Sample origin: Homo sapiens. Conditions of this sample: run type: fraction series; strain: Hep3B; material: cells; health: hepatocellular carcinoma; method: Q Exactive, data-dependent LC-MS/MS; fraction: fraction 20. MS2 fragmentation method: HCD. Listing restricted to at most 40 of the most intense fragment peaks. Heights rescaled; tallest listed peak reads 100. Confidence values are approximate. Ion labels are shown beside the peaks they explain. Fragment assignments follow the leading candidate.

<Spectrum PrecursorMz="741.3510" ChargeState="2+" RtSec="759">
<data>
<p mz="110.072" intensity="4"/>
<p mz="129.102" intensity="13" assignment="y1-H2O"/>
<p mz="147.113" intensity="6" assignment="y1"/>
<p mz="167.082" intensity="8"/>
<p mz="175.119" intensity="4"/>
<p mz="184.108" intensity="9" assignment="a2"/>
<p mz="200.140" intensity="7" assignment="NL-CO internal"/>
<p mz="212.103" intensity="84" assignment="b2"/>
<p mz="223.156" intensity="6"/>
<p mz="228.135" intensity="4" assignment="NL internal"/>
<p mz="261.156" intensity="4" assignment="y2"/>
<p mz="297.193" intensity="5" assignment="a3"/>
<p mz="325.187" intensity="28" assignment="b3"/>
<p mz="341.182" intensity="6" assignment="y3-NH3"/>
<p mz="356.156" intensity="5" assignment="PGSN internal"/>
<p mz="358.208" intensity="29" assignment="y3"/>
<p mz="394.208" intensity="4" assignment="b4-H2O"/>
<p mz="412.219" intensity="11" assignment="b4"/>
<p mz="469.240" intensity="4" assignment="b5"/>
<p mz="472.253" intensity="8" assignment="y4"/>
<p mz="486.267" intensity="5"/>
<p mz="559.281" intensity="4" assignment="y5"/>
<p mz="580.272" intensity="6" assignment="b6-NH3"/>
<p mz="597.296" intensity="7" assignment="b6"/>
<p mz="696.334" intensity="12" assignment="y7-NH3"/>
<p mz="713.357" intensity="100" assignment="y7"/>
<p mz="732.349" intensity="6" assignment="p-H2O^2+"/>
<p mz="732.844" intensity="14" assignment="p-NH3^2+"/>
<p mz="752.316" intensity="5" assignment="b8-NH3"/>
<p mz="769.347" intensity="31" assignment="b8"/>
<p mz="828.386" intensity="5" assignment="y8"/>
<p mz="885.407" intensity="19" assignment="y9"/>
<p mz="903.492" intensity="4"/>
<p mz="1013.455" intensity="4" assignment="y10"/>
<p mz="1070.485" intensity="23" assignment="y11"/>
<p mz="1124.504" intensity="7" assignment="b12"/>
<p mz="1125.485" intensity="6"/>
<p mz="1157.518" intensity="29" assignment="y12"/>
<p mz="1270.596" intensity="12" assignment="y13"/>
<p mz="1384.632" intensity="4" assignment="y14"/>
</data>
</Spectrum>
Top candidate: PNLSGQGDPGSNPNK (firm, 99%)
Modified residues: none
Chemical formula: C60H96N20O24
Calculated monoisotopic mass: 1480.6906 Da
Mass error: -2.1 ppm
Share of listed intensity explained: 93%
Bond coverage: 13 of 14
Protein's organism: Homo sapiens
Measured neutral mass: 1480.687 Da